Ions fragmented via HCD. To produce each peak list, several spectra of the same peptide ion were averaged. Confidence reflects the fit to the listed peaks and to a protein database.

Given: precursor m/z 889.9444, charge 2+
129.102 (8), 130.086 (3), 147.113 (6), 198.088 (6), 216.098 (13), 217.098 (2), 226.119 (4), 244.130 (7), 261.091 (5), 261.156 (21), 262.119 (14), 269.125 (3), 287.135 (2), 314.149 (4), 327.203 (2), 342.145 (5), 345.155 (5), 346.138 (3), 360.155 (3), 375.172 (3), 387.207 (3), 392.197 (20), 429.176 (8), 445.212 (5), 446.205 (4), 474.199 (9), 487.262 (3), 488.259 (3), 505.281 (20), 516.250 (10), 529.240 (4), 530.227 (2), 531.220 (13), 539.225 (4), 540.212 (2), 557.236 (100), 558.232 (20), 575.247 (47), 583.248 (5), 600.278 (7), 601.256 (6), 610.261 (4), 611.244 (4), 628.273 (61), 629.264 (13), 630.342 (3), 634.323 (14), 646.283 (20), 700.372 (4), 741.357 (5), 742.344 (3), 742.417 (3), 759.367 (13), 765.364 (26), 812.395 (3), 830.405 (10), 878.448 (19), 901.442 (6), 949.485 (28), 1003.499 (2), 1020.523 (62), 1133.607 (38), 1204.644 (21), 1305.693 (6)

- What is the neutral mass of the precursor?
  1777.874 Da. Working: subtract the proton mass 1.00728 from the m/z, then multiply by 2.

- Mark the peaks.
  y(1)	147.11
y(2)	261.16
y(3)	392.20
y(4)	505.28
y(5)	634.32
y(6)	765.36
y(7)	878.45
y(8)	949.49
y(9)	1020.52
y(10)	1133.61
y(11)	1204.64
y(12)	1305.69
b(3)	360.16
b(4)	474.20
b(5)	575.25
b(6)	646.28
b(7)	759.37
b(8)	830.41
b(9)	901.44
y(1)-H2O	129.10
y(1)-NH3	130.09
y(2)-NH3	244.13
y(3)-NH3	375.17
y(4)-NH3	488.26
y(9)-NH3	1003.50
b(3)-H2O	342.15
b(5)-H2O	557.24
b(6)-H2O	628.27
b(7)-H2O	741.36
b(7)-NH3	742.34
b(8)-H2O	812.40
a(4)	446.21
int. NT-H2O	198.09
int. NT	216.10
int. ME	261.09
int. FN	262.12
int. NTA-H2O	269.13
int. NTA	287.14
int. AIAA	327.20
int. AAIM	387.21
int. AIME	445.21
int. IMEL	487.26
int. NT M+1	217.10
b(5)-H2O M+1	558.23

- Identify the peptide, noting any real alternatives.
  Q[Gln->pyro-Glu]TFNTAIAAIMELMNK (prob. 99%)

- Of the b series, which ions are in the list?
  b3, b4, b5, b6, b7, b8 and b9.

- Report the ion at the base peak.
  That's b(5)-H2O at m/z 557.236, in other words the first 5 residues (QTFNT), charge 1+ after loss of water.